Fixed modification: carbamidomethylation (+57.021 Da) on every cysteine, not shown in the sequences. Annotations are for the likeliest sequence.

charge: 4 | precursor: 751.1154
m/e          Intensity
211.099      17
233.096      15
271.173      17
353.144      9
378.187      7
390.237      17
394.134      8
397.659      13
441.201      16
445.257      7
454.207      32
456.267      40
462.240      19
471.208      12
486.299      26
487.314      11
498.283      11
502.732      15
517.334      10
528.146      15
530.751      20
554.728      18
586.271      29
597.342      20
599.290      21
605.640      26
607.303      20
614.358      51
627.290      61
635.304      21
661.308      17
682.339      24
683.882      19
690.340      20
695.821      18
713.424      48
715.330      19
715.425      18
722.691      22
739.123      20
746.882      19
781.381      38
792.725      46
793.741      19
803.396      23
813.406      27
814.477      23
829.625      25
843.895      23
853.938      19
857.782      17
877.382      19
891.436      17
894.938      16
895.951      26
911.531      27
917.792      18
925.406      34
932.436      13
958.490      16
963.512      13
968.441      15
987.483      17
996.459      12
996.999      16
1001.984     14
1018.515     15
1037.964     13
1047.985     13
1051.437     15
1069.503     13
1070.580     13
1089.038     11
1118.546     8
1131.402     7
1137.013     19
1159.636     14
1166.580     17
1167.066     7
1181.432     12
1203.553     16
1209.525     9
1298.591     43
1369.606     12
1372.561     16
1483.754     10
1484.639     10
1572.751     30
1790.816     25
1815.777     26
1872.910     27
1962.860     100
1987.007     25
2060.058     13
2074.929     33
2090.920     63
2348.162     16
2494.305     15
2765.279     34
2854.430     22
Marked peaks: [(271.173, "y2-NH3"), (454.207, "b9-H2O^2"), (456.267, "y8^2"), (486.299, "y4"), (502.732, "b10-H2O^2"), (597.342, "y5-NH3"), (599.290, "a6"), (614.358, "y5"), (627.290, "b6"), (713.424, "y6"), (803.396, "y15^2"), (814.477, "y7"), (911.531, "y8"), (925.406, "b9"), (1962.860, "b19"), (2090.920, "b20")]
Likeliest peptide: FGGEHVPNSPFQVTALAGDQPTVQTPLR plus a calcium ion in place of two protons (+37.947 Da), site not determined
Match probability: 0.40
Neutral mass: 3000.432 Da

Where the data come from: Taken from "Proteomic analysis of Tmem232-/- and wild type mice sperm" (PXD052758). Derived from Mus musculus. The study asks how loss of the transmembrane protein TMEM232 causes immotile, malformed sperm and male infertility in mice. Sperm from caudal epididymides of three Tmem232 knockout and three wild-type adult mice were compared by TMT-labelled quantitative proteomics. The proteins had been digested by trypsin. Run on timsTOF Pro. Multiply charged fragments may be listed at their singly charged m/z, since the data were charge-deconvoluted.